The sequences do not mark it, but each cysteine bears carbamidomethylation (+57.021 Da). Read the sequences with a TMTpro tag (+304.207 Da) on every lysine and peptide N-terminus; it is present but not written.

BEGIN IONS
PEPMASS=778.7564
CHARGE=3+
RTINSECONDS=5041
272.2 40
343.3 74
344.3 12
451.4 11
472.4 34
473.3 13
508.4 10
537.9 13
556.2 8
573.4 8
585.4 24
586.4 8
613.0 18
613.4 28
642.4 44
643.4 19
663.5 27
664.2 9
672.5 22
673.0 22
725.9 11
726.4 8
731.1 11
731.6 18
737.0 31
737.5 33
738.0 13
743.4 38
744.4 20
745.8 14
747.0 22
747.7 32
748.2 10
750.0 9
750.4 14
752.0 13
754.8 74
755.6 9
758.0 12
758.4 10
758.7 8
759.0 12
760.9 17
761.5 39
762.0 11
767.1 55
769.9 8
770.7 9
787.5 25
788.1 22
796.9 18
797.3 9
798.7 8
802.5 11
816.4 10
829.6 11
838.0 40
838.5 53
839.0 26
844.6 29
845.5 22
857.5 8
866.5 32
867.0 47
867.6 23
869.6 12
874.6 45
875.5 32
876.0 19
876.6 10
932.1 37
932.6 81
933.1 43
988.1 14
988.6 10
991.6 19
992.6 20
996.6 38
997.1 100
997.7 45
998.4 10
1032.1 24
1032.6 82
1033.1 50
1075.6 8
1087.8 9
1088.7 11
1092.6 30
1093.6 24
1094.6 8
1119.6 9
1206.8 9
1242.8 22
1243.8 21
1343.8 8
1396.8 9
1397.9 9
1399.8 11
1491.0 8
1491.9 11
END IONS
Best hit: GPNLTSPASITFTTGLEAPR
Reliability: 99%
Modified residues: only the fixed ones; Elemental formula: C97[13C]7H169N25[15N]2O33; Calculated monoisotopic mass: 2333.2552 Da; Precursor mass error: -3.3 ppm; Share of listed intensity explained: 37%; Bonds covered: 12 of 19; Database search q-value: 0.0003; Measured neutral mass: 2333.247 Da; Residues the ladder does not order: G1-N3, L4-T5, P7-I10, P19-R20
Ion assignments: {"272.2": "y2", "343.3": "y3", "472.4": "y4", "473.3": "y4 M+1", "573.4": "b3", "585.4": "y5", "586.4": "y5 M+1", "613.0": "b10-H2O++", "642.4": "y6", "643.4": "y6 M+1", "663.5": "b11-H2O++", "672.5": "b11++", "726.4": "y7-NH3", "731.1": "y14++", "737.0": "b12-H2O++", "743.4": "y7", "744.4": "y7 M+1", "787.5": "b5", "838.0": "b14-H2O++", "844.6": "y8", "857.5": "b6-NH3", "866.5": "b15-H2O++", "874.6": "b6", "932.1": "b16++", "991.6": "y9", "996.6": "b17++", "1032.1": "b18++", "1075.6": "y10-NH3", "1092.6": "y10", "1093.6": "y10 M+1", "1242.8": "b10", "1243.8": "b10 M+1", "1343.8": "b11", "1491.0": "b12"}

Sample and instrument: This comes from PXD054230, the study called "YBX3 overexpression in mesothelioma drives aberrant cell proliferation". Sampled organism(s): Homo sapiens. Sample details: material: cultured cells; extract: OOPS interface (RNA-bound proteins); mixed conditions: mesothelioma patient-derived cell lines 7T, 8T, 13T and healthy primary control cells. Digestion was done with trypsin. Which instrument and fragmentation? Orbitrap Fusion Lumos and CID. Expect fragment mass errors of up to 0.5 m/z.